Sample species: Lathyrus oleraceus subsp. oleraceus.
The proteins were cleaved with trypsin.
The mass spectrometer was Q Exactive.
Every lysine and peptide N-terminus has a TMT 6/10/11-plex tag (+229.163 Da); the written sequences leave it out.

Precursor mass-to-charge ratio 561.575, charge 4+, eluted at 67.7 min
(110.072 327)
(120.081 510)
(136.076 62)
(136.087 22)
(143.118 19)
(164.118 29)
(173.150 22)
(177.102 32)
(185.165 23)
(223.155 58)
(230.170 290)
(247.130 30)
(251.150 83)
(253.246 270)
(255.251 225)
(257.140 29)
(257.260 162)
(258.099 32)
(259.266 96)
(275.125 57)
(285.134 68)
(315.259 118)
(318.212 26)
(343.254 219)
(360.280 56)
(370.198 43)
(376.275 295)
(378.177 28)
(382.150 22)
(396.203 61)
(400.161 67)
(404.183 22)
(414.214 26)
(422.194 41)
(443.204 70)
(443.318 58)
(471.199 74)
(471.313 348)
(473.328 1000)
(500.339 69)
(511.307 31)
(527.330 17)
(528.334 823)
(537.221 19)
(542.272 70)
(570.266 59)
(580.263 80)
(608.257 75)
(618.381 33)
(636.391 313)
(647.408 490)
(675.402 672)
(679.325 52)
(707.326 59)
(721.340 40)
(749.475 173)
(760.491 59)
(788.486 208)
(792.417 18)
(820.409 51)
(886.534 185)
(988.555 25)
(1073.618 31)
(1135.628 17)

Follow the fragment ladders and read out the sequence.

A neutral mass of 2242.271 Da follows from the precursor at m/z 561.575 with charge 4+.

y series from the C-terminal end, starting value H2O + H+ (19.018):
y1 376.275: +357.257 = K(+229.16)
y2 473.328: +97.053 = P
y3 636.391: +163.063 = Y
y4 749.475: +113.084 = L/I
y5 886.534: +137.059 = H
Final y -> MH+: 1356.74 = a gap (residues unknown)

b-ion series, N-terminus onward, starting at 1.007 (a proton):
b1 343.254: +342.247 = L/I with the terminal +229.16
b2 471.313: +128.059 = Q
b3 528.334: +57.021 = G
b4 675.402: +147.068 = F
b5 788.486: +113.084 = L/I
b? 1073.618: +285.132 = tentatively E + R, or V + W, order unknown

Between the cleavages of b 1073.618 and y 886.534, by the precursor mass: 284.13 = tentatively F + H, order unknown

Combined: LQGFL[285.132 Da][284.13 Da]HLYPK. These steps give only the mass of each gap. Any L could be I.

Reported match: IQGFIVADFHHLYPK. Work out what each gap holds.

285.132 Da is VAD, whose residues add up to 285.132.
284.13 Da is FH, whose residues add up to 284.127.
Peptide mass: 2242.267 Da (calculated).

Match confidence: firm
Annotated peaks:
110.072 → imm H
120.081 → imm F
136.076 → imm Y
223.155 → int(HL-CO)
230.170 → tag ion
247.130 → int(HH-CO)
251.150 → int(HL)
257.140 → int(FH-CO)
275.125 → int(HH)
285.134 → int(FH)
315.259 → a1+
343.254 → b1+
376.275 → y1+
400.161 → int(DFH)
414.214 → int(HLY)
422.194 → int(FHH)
443.318 → a2+
471.199 → int(ADFH)
471.313 → b2+
473.328 → y2+
500.339 → a3+
511.307 → b3-NH3+
528.334 → b3+
537.221 → int(DFHH)
618.381 → y3-H2O+
636.391 → y3+
647.408 → a4+
675.402 → b4+
749.475 → y4+
760.491 → a5+
788.486 → b5+
886.534 → y5+
1073.618 → b8+